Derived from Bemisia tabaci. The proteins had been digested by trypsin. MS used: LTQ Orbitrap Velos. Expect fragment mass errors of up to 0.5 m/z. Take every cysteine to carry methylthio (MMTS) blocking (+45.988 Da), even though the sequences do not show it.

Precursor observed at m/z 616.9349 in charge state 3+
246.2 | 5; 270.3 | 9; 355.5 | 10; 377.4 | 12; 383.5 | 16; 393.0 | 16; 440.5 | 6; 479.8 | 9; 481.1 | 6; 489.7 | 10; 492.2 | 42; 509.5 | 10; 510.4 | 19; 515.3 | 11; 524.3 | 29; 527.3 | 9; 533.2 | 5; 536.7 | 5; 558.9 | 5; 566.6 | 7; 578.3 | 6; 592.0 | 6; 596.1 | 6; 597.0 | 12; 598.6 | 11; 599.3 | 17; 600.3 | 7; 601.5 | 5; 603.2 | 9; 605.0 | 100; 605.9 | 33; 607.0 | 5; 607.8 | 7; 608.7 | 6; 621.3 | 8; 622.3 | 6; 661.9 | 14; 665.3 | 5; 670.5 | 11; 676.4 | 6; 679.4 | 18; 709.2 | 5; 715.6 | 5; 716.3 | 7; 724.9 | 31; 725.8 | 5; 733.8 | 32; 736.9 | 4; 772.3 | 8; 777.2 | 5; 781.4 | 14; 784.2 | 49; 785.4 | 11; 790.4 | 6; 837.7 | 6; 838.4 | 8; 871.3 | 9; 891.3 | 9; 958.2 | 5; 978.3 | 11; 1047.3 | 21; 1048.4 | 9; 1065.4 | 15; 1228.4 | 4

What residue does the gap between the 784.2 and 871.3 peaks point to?
The distance between the peaks is 87.1, which fits the residue mass of serine (S), 87.0.

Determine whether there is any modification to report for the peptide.
No reportable modification.

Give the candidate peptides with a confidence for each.
#1 VGLIGSCTNSSYEDMAR (firm, 99%)

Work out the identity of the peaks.
246.2 [y2], 270.3 [b3], 393.0 [y6++], 479.8 [y8++], 489.7 [b10++], 492.2 [y4], 524.3 [b11-H2O++], 527.3 [b6], 533.2 [b11++], 536.7 [y9++], 578.3 [y10-H2O++], 603.2 [y5-H2O], 621.3 [y5], 661.9 [y11++], 670.5 [b13-H2O++], 676.4 [b7], 679.4 [b13++], 724.9 [y13-H2O++], 733.8 [y13++], 736.9 [b14++], 777.2 [b8], 781.4 [y14-H2O++], 784.2 [y6], 785.4 [y6 M+1], 790.4 [y14++], 871.3 [y7], 891.3 [b9], 958.2 [y8], 978.3 [b10], 1065.4 [b11], 1228.4 [b12]

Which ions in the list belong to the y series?
y2, y4, y5, y6, y7, y8, y9, y11, y13 and y14.

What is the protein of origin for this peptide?
Aconitate hydratase, mitochondrial (BEMITA_LOCUS12753, A0A9P0AK03), residues 385 to 401 (other genes whose proteins hold it: 1).

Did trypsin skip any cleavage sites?
No missed cleavages.